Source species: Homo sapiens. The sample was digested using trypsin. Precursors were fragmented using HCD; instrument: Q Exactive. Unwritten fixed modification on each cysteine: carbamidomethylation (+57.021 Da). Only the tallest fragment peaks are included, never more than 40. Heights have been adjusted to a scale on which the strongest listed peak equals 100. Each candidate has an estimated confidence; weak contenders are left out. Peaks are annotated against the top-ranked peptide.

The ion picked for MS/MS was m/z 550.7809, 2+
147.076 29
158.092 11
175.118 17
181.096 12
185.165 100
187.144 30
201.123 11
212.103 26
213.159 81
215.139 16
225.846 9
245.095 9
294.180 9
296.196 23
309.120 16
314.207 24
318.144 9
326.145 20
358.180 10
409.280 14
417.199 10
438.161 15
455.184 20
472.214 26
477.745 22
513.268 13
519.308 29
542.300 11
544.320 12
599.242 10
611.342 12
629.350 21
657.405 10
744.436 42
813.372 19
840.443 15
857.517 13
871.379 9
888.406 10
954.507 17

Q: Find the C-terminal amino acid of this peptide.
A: The residue is glycine (G).

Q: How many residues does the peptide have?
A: Number of residues: 11.

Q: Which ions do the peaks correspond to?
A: y2 (147.076), y5 (472.214), y9 (888.406), b2 (213.159), b3 (314.207), b6 (629.350), b8 (840.443), y5-NH3 (455.184), y9-NH3 (871.379), b3-H2O (296.196), b4-H2O (409.280), b6-H2O (611.342), a2 (185.165), internal-TI-CO (187.144), internal-VT (201.123), internal-PN (212.103), internal-TI (215.139), internal-PNN (326.145), internal-TISD (417.199)

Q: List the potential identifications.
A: IVTISDPNNAG
Probability: 99%

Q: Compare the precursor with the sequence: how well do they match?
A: The theoretical value, m/z 550.7828, yields a relative error of -3.4 ppm.